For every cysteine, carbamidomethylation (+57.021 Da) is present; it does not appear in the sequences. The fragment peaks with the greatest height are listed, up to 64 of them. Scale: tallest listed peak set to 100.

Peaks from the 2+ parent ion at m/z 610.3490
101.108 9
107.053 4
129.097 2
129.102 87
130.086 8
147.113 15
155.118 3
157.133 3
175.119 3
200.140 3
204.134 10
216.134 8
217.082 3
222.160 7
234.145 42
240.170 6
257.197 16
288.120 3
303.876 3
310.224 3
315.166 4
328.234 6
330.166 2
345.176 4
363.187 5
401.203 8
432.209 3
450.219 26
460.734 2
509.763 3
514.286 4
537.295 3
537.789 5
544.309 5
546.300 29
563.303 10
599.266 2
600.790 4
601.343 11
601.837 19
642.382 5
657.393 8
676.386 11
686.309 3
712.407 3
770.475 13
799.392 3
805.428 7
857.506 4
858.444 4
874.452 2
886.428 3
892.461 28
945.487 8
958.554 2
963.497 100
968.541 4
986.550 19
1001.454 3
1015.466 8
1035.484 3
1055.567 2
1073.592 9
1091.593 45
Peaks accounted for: y1 +K (147.11), y2 +S (234.15), y3 +E (363.19), y4 +S (450.22), y5 +I (563.30), y6 +L (676.39), y7 +E (805.43), y8 +S (892.46), y9 +A (963.50), y10 +K (1091.59), y10++ (546.30), b2 +KK (257.20), b3 +A (328.23), b5 +SE (544.31), b6 +L (657.39), b7 +I (770.48), b8 +S (857.51), b9 +E (986.55), b10 +S (1073.59), b10++ (537.30), y1-H2O (129.10), y1-NH3 (130.09), y2-H2O (216.13), y3-H2O (345.18), y4-H2O (432.21), y8-H2O (874.45), y9-H2O (945.49), y10-NH3++ (537.79), b2-NH3 (240.17), b3-H2O (310.22), b9-H2O (968.54), b10-H2O (1055.57), a1 (101.11), a9 (958.55), prec-H2O++ (601.34), prec-NH3++ (601.84), int(KA) (200.14), int(SE) (217.08), int(ASE) (288.12), int(SEL) (330.17), int(ASEL) (401.20)
Call: KKASELISESK - confident, 99%
Modifications: none
Mass error: +1.2 ppm
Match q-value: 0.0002
Residues whose order the peaks leave open: none

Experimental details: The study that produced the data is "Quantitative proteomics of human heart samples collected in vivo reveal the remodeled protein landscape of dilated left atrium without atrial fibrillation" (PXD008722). Species: Homo sapiens. Conditions of this sample: material: right atrium biopsy; clinical group: mitral valve regurgitation; fraction: 7. The protease here was trypsin. The instrument was Q Exactive, and the fragmentation method was HCD.